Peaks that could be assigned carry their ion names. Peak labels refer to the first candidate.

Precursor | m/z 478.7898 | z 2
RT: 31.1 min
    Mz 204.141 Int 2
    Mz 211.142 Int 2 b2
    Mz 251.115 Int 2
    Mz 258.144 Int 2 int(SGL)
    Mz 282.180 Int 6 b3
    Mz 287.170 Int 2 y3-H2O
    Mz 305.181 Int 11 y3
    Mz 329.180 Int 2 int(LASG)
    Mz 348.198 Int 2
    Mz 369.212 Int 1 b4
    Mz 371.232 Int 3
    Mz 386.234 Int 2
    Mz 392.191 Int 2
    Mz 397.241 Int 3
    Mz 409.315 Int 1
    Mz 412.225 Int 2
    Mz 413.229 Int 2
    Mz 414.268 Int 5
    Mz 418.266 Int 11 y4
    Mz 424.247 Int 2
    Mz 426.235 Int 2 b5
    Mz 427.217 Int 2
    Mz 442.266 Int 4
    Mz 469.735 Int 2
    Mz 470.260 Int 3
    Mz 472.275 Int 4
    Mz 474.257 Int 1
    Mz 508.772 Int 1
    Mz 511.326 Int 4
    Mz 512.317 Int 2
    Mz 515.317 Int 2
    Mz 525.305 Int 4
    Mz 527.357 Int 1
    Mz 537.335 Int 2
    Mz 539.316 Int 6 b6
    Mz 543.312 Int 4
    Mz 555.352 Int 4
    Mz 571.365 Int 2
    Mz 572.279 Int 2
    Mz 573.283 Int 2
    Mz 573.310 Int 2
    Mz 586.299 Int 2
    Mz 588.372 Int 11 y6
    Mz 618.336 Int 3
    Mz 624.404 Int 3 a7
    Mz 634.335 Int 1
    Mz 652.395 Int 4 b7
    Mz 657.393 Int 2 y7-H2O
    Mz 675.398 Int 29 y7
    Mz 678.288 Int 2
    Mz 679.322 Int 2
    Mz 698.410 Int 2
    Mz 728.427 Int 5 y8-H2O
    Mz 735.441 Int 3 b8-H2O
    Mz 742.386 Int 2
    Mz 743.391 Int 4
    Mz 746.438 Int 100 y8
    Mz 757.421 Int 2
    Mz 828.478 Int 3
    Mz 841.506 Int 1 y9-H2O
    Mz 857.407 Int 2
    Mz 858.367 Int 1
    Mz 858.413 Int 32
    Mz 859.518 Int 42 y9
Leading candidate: PLASGLLTGK (0.99)
Mods: none; Chemical formula: C43H77N11O13; Calculated mass: 955.5702 Da; Precursor error: -5.4 ppm; Share of listed intensity explained: 65%; Bond coverage: 7 of 9; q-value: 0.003; Specificity: one end was not made by the enzyme; Residues whose order the peaks leave open: T8-K10

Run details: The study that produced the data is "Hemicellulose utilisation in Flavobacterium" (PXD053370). Organism: Flavobacterium sp. F52. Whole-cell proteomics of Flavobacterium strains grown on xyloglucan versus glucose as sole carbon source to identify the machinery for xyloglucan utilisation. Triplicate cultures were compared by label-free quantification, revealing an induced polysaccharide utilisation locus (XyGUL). Recorded for this sample: strain: DSM2064 (UW101); material: whole cells; medium: minimal A medium with xyloglucan. Peptides were generated by digestion with trypsin. Spectrometer: Orbitrap Fusion.